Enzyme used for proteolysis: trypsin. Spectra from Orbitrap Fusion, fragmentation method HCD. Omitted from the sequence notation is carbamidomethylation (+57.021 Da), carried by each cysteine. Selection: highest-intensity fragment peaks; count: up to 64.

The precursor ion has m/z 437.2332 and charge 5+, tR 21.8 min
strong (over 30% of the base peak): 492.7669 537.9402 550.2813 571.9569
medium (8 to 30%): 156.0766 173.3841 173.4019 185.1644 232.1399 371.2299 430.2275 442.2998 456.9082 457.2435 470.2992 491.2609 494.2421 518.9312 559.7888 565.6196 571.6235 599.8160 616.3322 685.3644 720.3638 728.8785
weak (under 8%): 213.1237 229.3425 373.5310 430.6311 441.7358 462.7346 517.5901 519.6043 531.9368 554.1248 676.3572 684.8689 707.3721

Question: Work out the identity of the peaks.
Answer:
ion	m/z
y15 3+	537.9402
y16 3+ iso1	571.9569
b4	470.2992
y1	156.0766
y10 2+	559.7888
y16 3+	571.6235
b3	371.2299
y14 3+	518.9312
y11 2+	616.3322
y12 3+ iso1	457.2435
y9 2+	491.2609
y19 3+	685.3644
y12 3+	456.9082
y12 2+	684.8689
b19 3+	676.3572
y10 3+	373.5310

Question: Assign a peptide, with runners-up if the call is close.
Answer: KIEVTGGEHLHVRPVSEGTH (secure)